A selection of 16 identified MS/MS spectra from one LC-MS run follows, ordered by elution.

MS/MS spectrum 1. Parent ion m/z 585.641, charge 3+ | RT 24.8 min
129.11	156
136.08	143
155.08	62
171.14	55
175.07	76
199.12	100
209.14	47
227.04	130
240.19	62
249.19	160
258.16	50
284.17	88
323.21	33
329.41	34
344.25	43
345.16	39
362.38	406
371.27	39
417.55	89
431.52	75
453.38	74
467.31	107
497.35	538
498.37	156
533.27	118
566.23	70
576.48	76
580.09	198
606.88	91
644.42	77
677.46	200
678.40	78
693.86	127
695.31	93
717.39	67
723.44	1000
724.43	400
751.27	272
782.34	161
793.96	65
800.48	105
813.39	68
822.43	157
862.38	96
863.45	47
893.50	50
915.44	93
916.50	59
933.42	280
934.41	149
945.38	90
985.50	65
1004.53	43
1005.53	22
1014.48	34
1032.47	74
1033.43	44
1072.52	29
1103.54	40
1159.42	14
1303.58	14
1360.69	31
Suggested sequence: TDKTPDGFAVPEPPKR
ID confidence: 0.99
Other candidates: none in contention
Intensity explained: 57%; Backbone bonds with an ion: 6 of 15; Organism: Mus musculus; Neutral mass: 1753.901 Da
Matched peaks:
* 175.07 = y1
* 199.12 = b2-18
* 249.19 = y4(2+)
* 362.38 = y6(2+)
* 467.31 = b9(2+)
* 497.35 = y4
* 498.37 = y4 iso1
* 606.88 = y11(2+)
* 723.44 = y6
* 724.43 = y6 iso1
* 782.34 = b15-17(2+) or b15-18(2+)
* 822.43 = y7
* 862.38 = b8
* 863.45 = b8 iso1
* 893.50 = y8
* 915.44 = b9-18
* 916.50 = b9-18 iso1
* 933.42 = b9
* 934.41 = b9 iso1
* 1014.48 = b10-18
* 1032.47 = b10
* 1033.43 = b10 iso1

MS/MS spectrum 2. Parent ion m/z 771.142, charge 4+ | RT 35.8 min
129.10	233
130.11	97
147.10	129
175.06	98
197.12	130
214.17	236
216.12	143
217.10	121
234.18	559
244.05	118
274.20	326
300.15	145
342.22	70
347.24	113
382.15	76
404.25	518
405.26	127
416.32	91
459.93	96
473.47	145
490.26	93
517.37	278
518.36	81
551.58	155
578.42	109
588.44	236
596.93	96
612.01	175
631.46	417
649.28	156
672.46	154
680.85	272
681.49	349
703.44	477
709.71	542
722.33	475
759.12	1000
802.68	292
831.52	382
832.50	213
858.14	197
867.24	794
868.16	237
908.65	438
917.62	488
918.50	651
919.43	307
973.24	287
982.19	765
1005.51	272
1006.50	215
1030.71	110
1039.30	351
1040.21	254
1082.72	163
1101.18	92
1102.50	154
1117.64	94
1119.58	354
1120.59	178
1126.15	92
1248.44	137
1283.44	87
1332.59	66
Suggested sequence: GRPGPLGKESPGQVGVSETENSSQDALGLSK
ID confidence: 0.99
Other candidates: none in contention
Intensity explained: 81%; Backbone bonds with an ion: 22 of 30; Organism: Mus musculus; Neutral mass: 3080.539 Da
Matched peaks:
* 129.10 = y1-18
* 147.10 = y1
* 197.12 = b2-17
* 214.17 = b2
* 216.12 = y2-18
* 234.18 = y2
* 347.24 = y3
* 382.15 = b8(2+)
* 404.25 = y4
* 405.26 = y4 iso1
* 416.32 = y8(2+)
* 459.93 = y9(2+)
* 473.47 = b15(3+)
* 490.26 = b10(2+)
* 517.37 = y5
* 518.36 = y5 iso1
* 578.42 = b6
* 588.44 = y6
* 612.01 = b19(3+)
* 631.46 = b13(2+)
* 680.85 = b14(2+)
* 703.44 = y7
* 709.71 = b15(2+)
* 722.33 = b22(3+)
* 759.12 = b16(2+)
* 802.68 = b17(2+)
* 831.52 = y8
* 832.50 = y8 iso1
* 858.14 = b18-18(2+)
* 867.24 = b18(2+)
* 908.65 = b19-18(2+)
* 917.62 = b19(2+)
* 918.50 = y9
* 919.43 = y9 iso1
* 982.19 = b20(2+)
* 1005.51 = y10
* 1006.50 = y10 iso1
* 1039.30 = b21(2+)
* 1082.72 = b22(2+)
* 1102.50 = y11-17
* 1119.58 = y11
* 1120.59 = y11 iso1
* 1126.15 = b23(2+)
* 1283.44 = b26(2+)
* 1332.59 = y13-17

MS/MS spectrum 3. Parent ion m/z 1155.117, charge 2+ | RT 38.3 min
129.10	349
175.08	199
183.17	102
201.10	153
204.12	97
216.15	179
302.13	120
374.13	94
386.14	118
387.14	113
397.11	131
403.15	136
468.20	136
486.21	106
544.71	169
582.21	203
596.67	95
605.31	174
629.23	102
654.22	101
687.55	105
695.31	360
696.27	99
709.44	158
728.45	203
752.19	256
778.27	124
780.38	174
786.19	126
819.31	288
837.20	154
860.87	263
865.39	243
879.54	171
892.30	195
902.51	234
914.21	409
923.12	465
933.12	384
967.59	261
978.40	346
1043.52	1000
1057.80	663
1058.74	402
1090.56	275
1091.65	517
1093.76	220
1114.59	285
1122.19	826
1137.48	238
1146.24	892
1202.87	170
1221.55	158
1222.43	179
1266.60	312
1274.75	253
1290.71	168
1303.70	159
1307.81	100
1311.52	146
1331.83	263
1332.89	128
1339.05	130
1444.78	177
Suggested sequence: AEDEHLGILGPPIHANVGDKVK
ID confidence: 0.90
Other candidates: none in contention
Intensity explained: 31%; Backbone bonds with an ion: 9 of 21; Organism: Mus musculus; Neutral mass: 2308.219 Da
Matched peaks:
* 129.10 = y1-18
* 183.17 = b2-18
* 201.10 = b2
* 582.21 = b5
* 695.31 = b6
* 696.27 = b6 iso1
* 752.19 = b7
* 865.39 = b8
* 933.12 = y18(2+)
* 967.59 = y9
* 978.40 = b9
* 1114.59 = b11-18
* 1146.24 = prec-18(2+)
* 1274.75 = y12
* 1331.83 = y13
* 1332.89 = y13 iso1
* 1444.78 = y14

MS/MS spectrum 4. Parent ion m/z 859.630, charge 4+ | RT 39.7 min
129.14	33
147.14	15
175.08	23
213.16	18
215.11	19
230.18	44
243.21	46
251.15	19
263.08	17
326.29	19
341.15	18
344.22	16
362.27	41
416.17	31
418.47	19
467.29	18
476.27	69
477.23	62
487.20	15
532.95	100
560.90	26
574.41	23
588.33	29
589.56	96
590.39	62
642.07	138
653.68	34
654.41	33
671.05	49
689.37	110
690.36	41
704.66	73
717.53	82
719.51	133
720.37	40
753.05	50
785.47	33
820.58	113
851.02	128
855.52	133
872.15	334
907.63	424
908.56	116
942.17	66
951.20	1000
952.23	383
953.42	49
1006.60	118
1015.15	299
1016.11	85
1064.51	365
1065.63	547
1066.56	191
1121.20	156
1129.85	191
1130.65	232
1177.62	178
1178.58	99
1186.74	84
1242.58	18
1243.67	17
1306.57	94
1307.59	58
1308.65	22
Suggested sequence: RGSDASDFDLLETQSACSDTSESSAAGGQGSSRR
ID confidence: 0.99
Other candidates: none in contention
Intensity explained: 65%; Backbone bonds with an ion: 15 of 33; Organism: Mus musculus; Neutral mass: 3434.491 Da
Matched peaks:
* 129.14 = a1
* 175.08 = y1
* 416.17 = b4
* 476.27 = b9(2+)
* 532.95 = b10(2+)
* 560.90 = y12(2+)
* 574.41 = b6
* 589.56 = b11(2+)
* 689.37 = b7
* 719.51 = y15(2+)
* 820.58 = y17(2+)
* 855.52 = prec-18(4+)
* 872.15 = y18(2+)
* 907.63 = y19(2+)
* 951.20 = y20(2+)
* 1015.15 = y21(2+)
* 1064.51 = b10
* 1065.63 = y22(2+)
* 1121.20 = y23-18(2+)
* 1129.85 = y23(2+)
* 1177.62 = b11
* 1178.58 = b11 iso1
* 1186.74 = y24(2+)
* 1306.57 = b12

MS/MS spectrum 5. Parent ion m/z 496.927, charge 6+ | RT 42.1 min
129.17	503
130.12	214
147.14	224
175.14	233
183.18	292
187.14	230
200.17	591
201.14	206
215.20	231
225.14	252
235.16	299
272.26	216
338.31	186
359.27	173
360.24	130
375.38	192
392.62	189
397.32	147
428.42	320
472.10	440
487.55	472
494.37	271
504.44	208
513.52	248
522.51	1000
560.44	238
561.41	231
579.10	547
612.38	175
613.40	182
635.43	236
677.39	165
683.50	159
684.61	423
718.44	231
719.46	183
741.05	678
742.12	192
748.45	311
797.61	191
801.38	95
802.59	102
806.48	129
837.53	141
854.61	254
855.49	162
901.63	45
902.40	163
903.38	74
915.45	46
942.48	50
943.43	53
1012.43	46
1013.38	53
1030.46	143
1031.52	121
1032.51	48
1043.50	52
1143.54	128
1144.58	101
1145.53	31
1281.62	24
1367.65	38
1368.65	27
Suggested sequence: NLLSHLQTGRDLEDDIITSHSHPHIK
ID confidence: 0.99
Other candidates: none in contention
Intensity explained: 39%; Backbone bonds with an ion: 9 of 25; Organism: Mus musculus; Neutral mass: 2975.518 Da
Matched peaks:
* 129.17 = y1-18
* 147.14 = y1
* 200.17 = a2
* 397.32 = y3
* 428.42 = b4 or y7(2+)
* 472.10 = y8(2+)
* 494.37 = y4
* 522.51 = y9(2+)
* 579.10 = y10(2+)
* 613.40 = y5-18
* 635.43 = y11(2+)
* 718.44 = y6
* 806.48 = b7
* 837.53 = y7-18
* 854.61 = b15(2+)
* 942.48 = y8
* 1043.50 = y9
* 1281.62 = b23-18(2+)
* 1367.65 = y12-17
* 1368.65 = y12-17 iso1

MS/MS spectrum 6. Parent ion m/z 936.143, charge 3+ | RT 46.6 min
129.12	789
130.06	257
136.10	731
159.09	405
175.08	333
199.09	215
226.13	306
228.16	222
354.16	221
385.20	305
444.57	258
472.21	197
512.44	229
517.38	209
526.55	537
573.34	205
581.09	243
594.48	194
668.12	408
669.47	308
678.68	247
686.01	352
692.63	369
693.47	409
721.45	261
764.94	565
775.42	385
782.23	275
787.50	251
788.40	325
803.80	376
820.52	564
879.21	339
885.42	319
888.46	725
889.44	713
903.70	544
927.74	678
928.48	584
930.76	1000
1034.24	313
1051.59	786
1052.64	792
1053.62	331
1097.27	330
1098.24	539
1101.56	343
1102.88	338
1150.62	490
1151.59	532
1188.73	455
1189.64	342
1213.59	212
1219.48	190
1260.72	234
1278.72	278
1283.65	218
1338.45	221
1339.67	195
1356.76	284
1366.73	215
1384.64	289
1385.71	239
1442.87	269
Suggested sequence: TGRSEMLLYVQSGPVSQDATLTSHTK
ID confidence: 0.99
Other candidates: none in contention
Intensity explained: 39%; Backbone bonds with an ion: 14 of 25; Organism: Mus musculus; Neutral mass: 2805.407 Da
Matched peaks:
* 129.12 = y1-18
* 136.10 = immonium Y
* 159.09 = b2
* 385.20 = y3
* 472.21 = y4
* 526.55 = b9(2+)
* 573.34 = y5
* 692.63 = y13(2+)
* 721.45 = y14(2+)
* 764.94 = y15(2+)
* 775.42 = b7
* 787.50 = y7
* 888.46 = b8
* 1051.59 = b9
* 1101.56 = y10
* 1150.62 = b10
* 1188.73 = y11
* 1189.64 = y11 iso1
* 1260.72 = b11-18
* 1278.72 = b11
* 1366.73 = y13-18
* 1384.64 = y13
* 1385.71 = y13 iso1

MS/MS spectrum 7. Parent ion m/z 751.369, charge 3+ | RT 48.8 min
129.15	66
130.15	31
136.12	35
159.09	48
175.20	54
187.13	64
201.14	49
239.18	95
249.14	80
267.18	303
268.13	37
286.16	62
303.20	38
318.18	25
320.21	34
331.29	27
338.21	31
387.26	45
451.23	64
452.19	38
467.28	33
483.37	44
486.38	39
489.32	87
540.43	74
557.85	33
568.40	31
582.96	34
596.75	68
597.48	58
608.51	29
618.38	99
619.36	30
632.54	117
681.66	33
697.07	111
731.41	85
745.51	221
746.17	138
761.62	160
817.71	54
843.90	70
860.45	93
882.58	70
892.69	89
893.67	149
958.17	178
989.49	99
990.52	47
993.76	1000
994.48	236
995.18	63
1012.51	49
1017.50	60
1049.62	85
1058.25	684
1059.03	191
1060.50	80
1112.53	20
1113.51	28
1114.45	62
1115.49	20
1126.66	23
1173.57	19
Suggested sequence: HEAEVQRDNLAEELESVAGR
ID confidence: 0.99
Other candidates: none in contention
Intensity explained: 69%; Backbone bonds with an ion: 15 of 19; Organism: Mus musculus; Neutral mass: 2251.085 Da
Matched peaks:
* 175.20 = y1
* 239.18 = a2
* 249.14 = b2-18
* 267.18 = b2
* 286.16 = y3-17
* 303.20 = y3
* 320.21 = b3-18
* 338.21 = b3
* 467.28 = b4
* 483.37 = b8(2+)
* 489.32 = y5
* 540.43 = b9(2+)
* 596.75 = b10(2+)
* 618.38 = y6
* 619.36 = y6 iso1
* 632.54 = b11(2+)
* 697.07 = b12(2+)
* 731.41 = y7
* 745.51 = prec-18(3+)
* 761.62 = b13(2+)
* 843.90 = y15(2+)
* 860.45 = y8
* 882.58 = b15(2+)
* 893.67 = y16(2+)
* 958.17 = y17(2+)
* 989.49 = y9
* 990.52 = y9 iso1
* 993.76 = y18(2+)
* 1058.25 = y19(2+)
* 1060.50 = y10
* 1173.57 = y11

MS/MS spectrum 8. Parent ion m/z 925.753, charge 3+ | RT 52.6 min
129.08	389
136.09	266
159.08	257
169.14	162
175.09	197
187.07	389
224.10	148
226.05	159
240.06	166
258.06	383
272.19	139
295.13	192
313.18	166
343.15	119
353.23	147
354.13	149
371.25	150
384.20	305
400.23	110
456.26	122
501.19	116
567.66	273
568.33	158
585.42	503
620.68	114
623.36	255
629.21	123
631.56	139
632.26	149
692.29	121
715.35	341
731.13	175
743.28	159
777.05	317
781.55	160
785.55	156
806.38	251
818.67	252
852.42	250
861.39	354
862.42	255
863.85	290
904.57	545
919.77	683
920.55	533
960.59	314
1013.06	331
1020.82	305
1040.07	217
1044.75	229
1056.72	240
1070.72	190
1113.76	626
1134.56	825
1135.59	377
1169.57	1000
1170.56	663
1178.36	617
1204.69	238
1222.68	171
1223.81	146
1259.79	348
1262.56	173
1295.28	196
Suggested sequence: GEAYENSDFKWADKPSGSPSFWNR
ID confidence: 0.90
Other candidates: none in contention
Intensity explained: 44%; Backbone bonds with an ion: 10 of 23; Organism: Mus musculus; Neutral mass: 2774.237 Da
Matched peaks:
* 136.09 = immonium Y
* 159.08 = immonium W
* 169.14 = b2-18
* 175.09 = y1
* 187.07 = b2
* 240.06 = b3-18
* 258.06 = b3
* 272.19 = y2-17
* 567.66 = y10(2+)
* 692.29 = y5-17
* 806.38 = y6
* 863.85 = y22(3+)
* 904.57 = b16-18(2+)
* 919.77 = prec-18(3+)
* 1013.06 = y17(2+)
* 1056.72 = y18(2+)
* 1113.76 = y19(2+)
* 1134.56 = y10
* 1135.59 = y10 iso1
* 1178.36 = y20(2+)
* 1259.79 = y21(2+)
* 1262.56 = y11
* 1295.28 = y22(2+)

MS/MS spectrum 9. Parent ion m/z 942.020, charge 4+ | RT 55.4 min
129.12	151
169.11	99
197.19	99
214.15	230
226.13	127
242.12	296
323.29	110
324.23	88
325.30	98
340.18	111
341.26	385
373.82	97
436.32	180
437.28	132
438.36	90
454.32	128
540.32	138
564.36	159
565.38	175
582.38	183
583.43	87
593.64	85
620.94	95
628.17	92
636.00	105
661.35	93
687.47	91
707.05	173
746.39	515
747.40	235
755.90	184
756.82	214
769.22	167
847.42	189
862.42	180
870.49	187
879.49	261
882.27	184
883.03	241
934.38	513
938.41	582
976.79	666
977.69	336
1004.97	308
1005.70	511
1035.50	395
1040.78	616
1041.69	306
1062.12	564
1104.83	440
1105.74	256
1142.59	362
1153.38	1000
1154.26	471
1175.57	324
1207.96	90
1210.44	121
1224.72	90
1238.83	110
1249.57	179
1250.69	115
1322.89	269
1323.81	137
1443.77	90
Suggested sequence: QLVLQPVKGSAPAGNPGAAGPPLKPAVTLTSTPTQGESK
ID confidence: 0.99
Other candidates: none in contention
Intensity explained: 65%; Backbone bonds with an ion: 17 of 38; Organism: Mus musculus; Neutral mass: 3764.051 Da
Matched peaks:
* 129.12 = y1-18
* 214.15 = a2
* 242.12 = b2
* 323.29 = b3-18
* 325.30 = y6(2+)
* 341.26 = b3
* 373.82 = y7(2+)
* 436.32 = b4-18
* 454.32 = b4
* 564.36 = b5-18
* 565.38 = b5-17
* 582.38 = b5
* 583.43 = b5 iso1
* 661.35 = b6-18
* 746.39 = y7
* 747.40 = y7 iso1
* 769.22 = y24(3+)
* 847.42 = y8
* 879.49 = b19(2+) or y17(2+)
* 882.27 = y28(3+)
* 934.38 = y9
* 976.79 = y19(2+)
* 1004.97 = y20(2+) or b22(2+)
* 1035.50 = y10
* 1040.78 = y21(2+)
* 1062.12 = y34(3+)
* 1104.83 = y23(2+)
* 1142.59 = y36(3+)
* 1153.38 = y24(2+)
* 1175.57 = y37(3+)
* 1210.44 = y25(2+)
* 1238.83 = y26(2+)
* 1249.57 = y12
* 1250.69 = y12 iso1
* 1322.89 = y28(2+)
* 1443.77 = b15-17

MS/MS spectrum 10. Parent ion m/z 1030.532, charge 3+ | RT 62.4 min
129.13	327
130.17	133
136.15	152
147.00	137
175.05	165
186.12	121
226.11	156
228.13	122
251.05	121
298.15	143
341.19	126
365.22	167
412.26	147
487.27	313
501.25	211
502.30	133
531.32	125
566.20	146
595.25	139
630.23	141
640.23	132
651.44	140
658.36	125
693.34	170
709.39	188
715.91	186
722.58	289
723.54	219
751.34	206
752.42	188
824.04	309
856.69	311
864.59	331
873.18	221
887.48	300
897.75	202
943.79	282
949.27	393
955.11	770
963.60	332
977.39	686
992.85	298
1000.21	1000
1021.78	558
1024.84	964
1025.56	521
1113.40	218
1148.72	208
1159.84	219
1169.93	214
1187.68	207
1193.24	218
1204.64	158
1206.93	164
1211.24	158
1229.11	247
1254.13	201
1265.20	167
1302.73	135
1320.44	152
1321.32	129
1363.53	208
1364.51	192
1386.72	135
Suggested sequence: INHSNNAIVKPPEMTPQAAAKELEEVMK
ID confidence: 0.90
Other candidates: none in contention
Intensity explained: 37%; Backbone bonds with an ion: 9 of 27; Organism: Mus musculus; Neutral mass: 3088.574 Da
Matched peaks:
* 129.13 = y1-18
* 147.00 = y1
* 228.13 = b2
* 365.22 = b3
* 566.20 = b5
* 722.58 = y13(2+)
* 751.34 = b7
* 824.04 = b15(2+)
* 864.59 = b8
* 955.11 = y26(3+)
* 963.60 = b9
* 1000.21 = y18(2+)
* 1024.84 = prec-18(3+)
* 1113.40 = y20(2+)
* 1169.93 = y21(2+)
* 1363.53 = y25(2+)
* 1386.72 = a13

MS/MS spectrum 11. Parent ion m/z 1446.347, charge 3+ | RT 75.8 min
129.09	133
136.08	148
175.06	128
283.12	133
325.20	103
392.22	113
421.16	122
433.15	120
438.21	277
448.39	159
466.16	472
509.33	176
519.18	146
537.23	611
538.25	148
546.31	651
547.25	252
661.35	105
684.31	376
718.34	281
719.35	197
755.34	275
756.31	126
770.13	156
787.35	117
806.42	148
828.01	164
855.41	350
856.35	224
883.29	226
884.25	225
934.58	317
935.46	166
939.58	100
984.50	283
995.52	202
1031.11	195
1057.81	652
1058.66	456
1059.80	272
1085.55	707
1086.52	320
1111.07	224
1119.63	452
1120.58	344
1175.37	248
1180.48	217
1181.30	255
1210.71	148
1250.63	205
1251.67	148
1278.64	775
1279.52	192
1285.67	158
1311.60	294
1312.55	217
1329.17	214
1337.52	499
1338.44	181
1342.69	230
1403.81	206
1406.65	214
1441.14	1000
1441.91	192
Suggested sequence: EGAAHAFAQYNMDQFTPVKIEGYDDQVLITEHGDLGNSR
ID confidence: 0.99
Other candidates: none in contention
Intensity explained: 45%; Backbone bonds with an ion: 18 of 38; Organism: Mus musculus; Neutral mass: 4336.019 Da
Matched peaks:
* 136.08 = immonium Y
* 175.06 = y1
* 433.15 = y4
* 438.21 = a5
* 466.16 = b5
* 519.18 = b6-18
* 537.23 = b6
* 538.25 = b6 iso1
* 546.31 = y5
* 547.25 = y5 iso1
* 661.35 = y6
* 684.31 = b7
* 718.34 = y7
* 755.34 = b8
* 756.31 = b8 iso1
* 770.13 = y14(2+)
* 787.35 = y21(3+)
* 855.41 = y8
* 856.35 = y8 iso1
* 984.50 = y9
* 1085.55 = y10
* 1086.52 = y10 iso1
* 1175.37 = b21(2+)
* 1180.48 = y21(2+) or y11-18
* 1311.60 = y12
* 1312.55 = y12 iso1
* 1342.69 = b24(2+)
* 1406.65 = b13

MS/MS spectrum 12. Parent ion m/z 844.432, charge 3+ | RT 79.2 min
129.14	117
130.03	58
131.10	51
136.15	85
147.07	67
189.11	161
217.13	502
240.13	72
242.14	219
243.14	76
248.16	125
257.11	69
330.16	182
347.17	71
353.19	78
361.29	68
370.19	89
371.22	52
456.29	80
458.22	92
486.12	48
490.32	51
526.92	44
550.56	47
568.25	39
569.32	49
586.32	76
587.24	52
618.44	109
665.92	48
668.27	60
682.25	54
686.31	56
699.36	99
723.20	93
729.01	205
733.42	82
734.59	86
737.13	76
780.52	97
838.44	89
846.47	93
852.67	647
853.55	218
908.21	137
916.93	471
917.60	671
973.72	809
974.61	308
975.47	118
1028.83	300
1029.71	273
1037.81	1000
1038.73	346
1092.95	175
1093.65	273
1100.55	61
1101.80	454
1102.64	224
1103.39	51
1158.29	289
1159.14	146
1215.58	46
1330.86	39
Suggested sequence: SELQQLEGSSDRILELDQELTK
ID confidence: 0.99
Other candidates: none in contention
Intensity explained: 57%; Backbone bonds with an ion: 16 of 21; Organism: Mus musculus; Neutral mass: 2530.274 Da
Matched peaks:
* 129.14 = y1-18
* 147.07 = y1
* 189.11 = a2
* 217.13 = b2
* 248.16 = y2
* 330.16 = b3
* 361.29 = y3
* 458.22 = b4
* 490.32 = y4
* 568.25 = b5-18
* 569.32 = b5-17
* 586.32 = b5
* 618.44 = y5
* 665.92 = b12(2+)
* 682.25 = b6-17
* 699.36 = b6
* 733.42 = y6
* 737.13 = y12(2+)
* 780.52 = y13(2+)
* 838.44 = prec-18(3+)
* 846.47 = y7
* 852.67 = y15(2+)
* 908.21 = y16-18(2+)
* 916.93 = y16(2+)
* 973.72 = y17(2+)
* 1037.81 = y18(2+)
* 1092.95 = y19-18(2+) or y19-17(2+)
* 1101.80 = y19(2+)
* 1158.29 = y20(2+)
* 1330.86 = b12

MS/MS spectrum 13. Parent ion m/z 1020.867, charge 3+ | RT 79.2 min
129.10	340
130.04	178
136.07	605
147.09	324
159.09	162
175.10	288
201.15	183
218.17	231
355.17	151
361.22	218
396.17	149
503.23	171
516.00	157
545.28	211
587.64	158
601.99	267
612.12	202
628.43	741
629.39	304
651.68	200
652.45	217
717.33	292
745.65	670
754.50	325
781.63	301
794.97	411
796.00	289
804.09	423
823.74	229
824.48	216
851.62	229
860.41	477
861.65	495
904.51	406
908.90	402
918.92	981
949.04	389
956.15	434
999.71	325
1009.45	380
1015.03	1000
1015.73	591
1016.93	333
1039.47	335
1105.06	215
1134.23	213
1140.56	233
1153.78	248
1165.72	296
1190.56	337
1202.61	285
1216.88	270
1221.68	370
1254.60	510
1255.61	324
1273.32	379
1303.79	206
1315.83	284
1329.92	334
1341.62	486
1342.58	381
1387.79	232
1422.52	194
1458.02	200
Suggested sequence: EAVRYINENLIINTDELGRDCLINAAK
ID confidence: 0.90
Other candidates: none in contention
Intensity explained: 26%; Backbone bonds with an ion: 9 of 26; Organism: Mus musculus; Neutral mass: 3059.579 Da
Matched peaks:
* 129.10 = y1-18
* 136.07 = immonium Y
* 147.09 = y1
* 201.15 = b2 or y2-17
* 218.17 = y2
* 545.28 = b9(2+) or y15(3+)
* 587.64 = y11(2+)
* 601.99 = b10(2+)
* 1015.03 = prec-18(3+)
* 1202.61 = b10
* 1216.88 = b21(2+)
* 1221.68 = y22(2+)
* 1273.32 = b22(2+)
* 1315.83 = b11
* 1329.92 = b23(2+)
* 1422.52 = b25(2+) or y25-17(2+)
* 1458.02 = b26(2+)

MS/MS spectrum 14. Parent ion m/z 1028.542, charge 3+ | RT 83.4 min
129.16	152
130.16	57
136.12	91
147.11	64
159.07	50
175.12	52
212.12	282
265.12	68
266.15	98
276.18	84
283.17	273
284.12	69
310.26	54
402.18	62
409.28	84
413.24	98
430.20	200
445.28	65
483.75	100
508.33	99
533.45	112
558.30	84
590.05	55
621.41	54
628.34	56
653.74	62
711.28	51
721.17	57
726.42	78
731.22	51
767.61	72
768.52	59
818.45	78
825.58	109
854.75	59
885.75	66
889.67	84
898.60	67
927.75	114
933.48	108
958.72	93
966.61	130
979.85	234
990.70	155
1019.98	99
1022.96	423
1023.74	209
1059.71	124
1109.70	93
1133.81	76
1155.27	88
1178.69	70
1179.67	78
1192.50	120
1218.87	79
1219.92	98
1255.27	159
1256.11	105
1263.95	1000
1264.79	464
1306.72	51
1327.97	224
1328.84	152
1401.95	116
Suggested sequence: NPAFKPVLVVIQAGDDNLMKDMNQNLAK
ID confidence: 0.99
Other candidates: none in contention
Intensity explained: 59%; Backbone bonds with an ion: 15 of 27; Organism: Mus musculus; Neutral mass: 3082.604 Da
Matched peaks:
* 129.16 = y1-18
* 147.11 = y1
* 212.12 = b2
* 265.12 = b3-18
* 266.15 = b3-17
* 283.17 = b3
* 413.24 = b4-17
* 430.20 = b4
* 445.28 = y4
* 483.75 = b9(2+)
* 533.45 = b10(2+)
* 558.30 = b5
* 590.05 = b11(2+)
* 726.42 = a7
* 818.45 = y7
* 825.58 = y14(2+)
* 889.67 = y16(2+)
* 933.48 = y8
* 966.61 = b9
* 979.85 = b27(3+)
* 990.70 = y27(3+)
* 1022.96 = prec-18(3+)
* 1059.71 = y19(2+)
* 1133.81 = b21(2+)
* 1178.69 = b11
* 1192.50 = y10
* 1263.95 = y23(2+)
* 1306.72 = b12
* 1327.97 = y24(2+)

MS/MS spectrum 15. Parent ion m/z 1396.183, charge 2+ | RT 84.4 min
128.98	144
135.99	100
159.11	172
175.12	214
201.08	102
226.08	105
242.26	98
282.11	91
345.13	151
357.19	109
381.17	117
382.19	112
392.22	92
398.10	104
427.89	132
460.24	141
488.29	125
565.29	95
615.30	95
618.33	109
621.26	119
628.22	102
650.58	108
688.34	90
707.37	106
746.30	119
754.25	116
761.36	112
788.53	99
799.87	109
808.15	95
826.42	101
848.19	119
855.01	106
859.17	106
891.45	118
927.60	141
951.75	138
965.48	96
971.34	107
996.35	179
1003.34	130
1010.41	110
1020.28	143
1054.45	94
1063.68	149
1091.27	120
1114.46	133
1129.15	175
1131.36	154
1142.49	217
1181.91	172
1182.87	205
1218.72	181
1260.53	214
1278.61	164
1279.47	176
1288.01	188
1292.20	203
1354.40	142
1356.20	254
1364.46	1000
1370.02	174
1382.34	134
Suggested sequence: GISLNM[+15.9949]EQWSQLKEQISDIDDAVR
ID confidence: 0.90
Other candidates: none in contention
Intensity explained: 18%; Backbone bonds with an ion: 9 of 23; Organism: Mus musculus; Neutral mass: 2790.351 Da
Matched peaks:
* 159.11 = immonium W
* 175.12 = y1
* 345.13 = y3
* 460.24 = y4
* 615.30 = b6-17
* 688.34 = y6
* 761.36 = b7
* 859.17 = y15(2+)
* 1003.34 = y9
* 1114.46 = y10-17
* 1131.36 = y10
* 1260.53 = y11

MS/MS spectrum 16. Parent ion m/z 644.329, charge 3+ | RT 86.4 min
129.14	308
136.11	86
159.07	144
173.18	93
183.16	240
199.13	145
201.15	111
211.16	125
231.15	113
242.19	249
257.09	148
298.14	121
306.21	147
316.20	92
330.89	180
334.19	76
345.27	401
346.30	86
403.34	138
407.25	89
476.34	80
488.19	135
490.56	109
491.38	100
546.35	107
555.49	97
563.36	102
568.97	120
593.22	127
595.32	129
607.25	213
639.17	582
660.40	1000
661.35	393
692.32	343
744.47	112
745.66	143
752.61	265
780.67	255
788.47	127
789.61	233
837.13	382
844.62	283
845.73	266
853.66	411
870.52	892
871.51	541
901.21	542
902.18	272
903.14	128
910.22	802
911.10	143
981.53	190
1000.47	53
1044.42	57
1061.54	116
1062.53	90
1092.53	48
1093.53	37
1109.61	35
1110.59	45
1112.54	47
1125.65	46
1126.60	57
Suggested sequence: WFGSDVLQQPLPSMPTK
ID confidence: 0.99
Other candidates: none in contention
Intensity explained: 41%; Backbone bonds with an ion: 9 of 16; Organism: Mus musculus; Neutral mass: 1929.965 Da
Matched peaks:
* 129.14 = y1-18
* 159.07 = immonium W
* 173.18 = y3(2+)
* 231.15 = y2-17
* 306.21 = a2
* 316.20 = b2-18
* 330.89 = y6(2+)
* 334.19 = b2
* 345.27 = y3
* 476.34 = y4
* 546.35 = y5-17
* 563.36 = y5
* 593.22 = b5
* 660.40 = y6
* 661.35 = y6 iso1
* 692.32 = b6
* 870.52 = y8
* 871.51 = y8 iso1
* 1044.42 = b9-17
* 1061.54 = b9
* 1062.53 = b9 iso1
* 1109.61 = y10-17
* 1126.60 = y10

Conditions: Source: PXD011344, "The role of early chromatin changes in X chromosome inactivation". Biological source: Mus musculus. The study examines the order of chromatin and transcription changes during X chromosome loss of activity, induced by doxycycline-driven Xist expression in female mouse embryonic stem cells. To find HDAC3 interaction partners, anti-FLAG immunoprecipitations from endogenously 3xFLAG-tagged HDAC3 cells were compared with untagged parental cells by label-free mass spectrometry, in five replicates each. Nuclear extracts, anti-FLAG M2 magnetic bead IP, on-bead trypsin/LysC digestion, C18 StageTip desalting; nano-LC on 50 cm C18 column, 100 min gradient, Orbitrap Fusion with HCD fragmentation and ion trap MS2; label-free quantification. Sample conditions: strain: TX1072 female embryonic stem cell line or derived clone; material: embryonic stem cell nuclear extract; extract: anti-FLAG immunoprecipitation, on-bead digest. Protease used: trypsin. Note that the data were acquired on Orbitrap Fusion with HCD fragmentation. Expect fragment mass errors of up to 0.5 m/z.